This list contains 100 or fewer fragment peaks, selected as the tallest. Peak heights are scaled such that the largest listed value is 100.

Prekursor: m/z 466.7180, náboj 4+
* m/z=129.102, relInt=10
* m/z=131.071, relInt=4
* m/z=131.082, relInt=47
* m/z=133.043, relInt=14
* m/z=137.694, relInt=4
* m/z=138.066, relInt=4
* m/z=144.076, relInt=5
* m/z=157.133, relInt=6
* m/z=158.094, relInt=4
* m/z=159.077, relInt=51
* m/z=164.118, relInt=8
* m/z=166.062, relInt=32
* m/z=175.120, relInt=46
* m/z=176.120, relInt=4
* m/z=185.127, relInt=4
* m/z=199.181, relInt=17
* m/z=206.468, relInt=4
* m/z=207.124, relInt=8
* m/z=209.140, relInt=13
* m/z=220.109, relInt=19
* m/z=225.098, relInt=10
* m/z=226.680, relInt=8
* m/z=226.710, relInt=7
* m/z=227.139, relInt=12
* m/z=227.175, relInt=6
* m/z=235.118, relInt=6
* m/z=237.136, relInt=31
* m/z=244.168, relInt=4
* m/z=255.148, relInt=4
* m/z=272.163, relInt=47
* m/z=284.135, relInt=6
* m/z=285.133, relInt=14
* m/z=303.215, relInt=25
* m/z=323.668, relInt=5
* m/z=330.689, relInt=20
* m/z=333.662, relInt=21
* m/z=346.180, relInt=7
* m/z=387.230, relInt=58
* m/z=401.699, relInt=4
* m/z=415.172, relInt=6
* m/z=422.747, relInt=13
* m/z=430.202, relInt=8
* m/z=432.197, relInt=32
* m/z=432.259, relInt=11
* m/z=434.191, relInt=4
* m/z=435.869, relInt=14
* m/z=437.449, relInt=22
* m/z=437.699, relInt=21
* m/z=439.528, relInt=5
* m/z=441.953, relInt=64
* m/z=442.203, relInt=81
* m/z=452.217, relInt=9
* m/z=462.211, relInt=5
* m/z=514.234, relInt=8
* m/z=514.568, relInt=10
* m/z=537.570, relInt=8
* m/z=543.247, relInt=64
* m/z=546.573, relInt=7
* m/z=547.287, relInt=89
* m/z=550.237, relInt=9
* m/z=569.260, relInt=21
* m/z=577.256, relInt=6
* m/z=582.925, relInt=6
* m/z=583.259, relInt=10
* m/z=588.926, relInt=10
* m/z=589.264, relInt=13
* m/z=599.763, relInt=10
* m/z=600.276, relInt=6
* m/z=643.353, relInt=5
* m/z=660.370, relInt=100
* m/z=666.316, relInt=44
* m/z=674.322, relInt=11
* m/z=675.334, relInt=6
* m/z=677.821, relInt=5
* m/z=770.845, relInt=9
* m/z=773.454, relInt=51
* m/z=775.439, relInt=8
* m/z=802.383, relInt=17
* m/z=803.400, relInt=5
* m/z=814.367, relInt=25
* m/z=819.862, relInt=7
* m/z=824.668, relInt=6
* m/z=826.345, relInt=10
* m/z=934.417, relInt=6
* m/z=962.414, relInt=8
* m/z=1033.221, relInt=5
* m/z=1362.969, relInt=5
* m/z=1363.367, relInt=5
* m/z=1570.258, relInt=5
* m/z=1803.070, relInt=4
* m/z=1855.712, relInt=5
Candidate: VHSGERPFQC[Carbamidomethyl]PHC[Carbamidomethyl]PR 99%
Modified residues: carbamidomethylation on C10 and carbamidomethylation on C13 | Elemental formula: C78H118N28O22S2 | Calculated monoisotopic mass: 1862.8417 Da | Precursor mass error: +0.6 ppm | Backbone bonds with an ion: 10 of 14 | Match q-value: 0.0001 | Protein match: Zinc finger protein 581 (ZNF581, Q9P0T4) | Residues: 166-180 | Residues the ladder does not order: G4-E5, P7-Q9, C13-P14
Fragment assignments:
immonium C(cam)	133.043
y1-NH3	158.094
y1	175.120
a2	209.140
b2	237.136
y2-NH3	255.148
y4++	285.133
y5++	333.662
y3-NH3	415.172
internal SGER	430.202
y3	432.197
y14++++	441.953
y14++++ isotope	442.203
y10+++	452.217
prec-H2O++++	462.211
y12+++	514.234
y12+++ isotope	514.568
y13+++	543.247
y4	569.260
y14+++	588.926
y14+++ isotope	589.264
y9++	599.763
y5	666.316
y10++	677.821
y12++	770.845
y13++	814.367
y6	826.345
Another precursor seems to contribute: SALLDEKR (2+, m/z 466.26): b2 159.077, b3 272.163, y2 303.215, y3 432.259, y4 547.287, y5 660.370, y6 773.454

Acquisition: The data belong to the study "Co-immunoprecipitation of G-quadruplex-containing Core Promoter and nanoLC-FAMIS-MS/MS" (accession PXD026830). The sample analysed here came from Homo sapiens. Sample conditions: strain: HEK293T; material: nuclear extract; extract: pull-down with biotinylated G4-containing core promoter DNA; treatment: vehicle (DMSO). Enzyme used for proteolysis: trypsin. The instrument was Orbitrap Exploris 480, and the fragmentation method was HCD.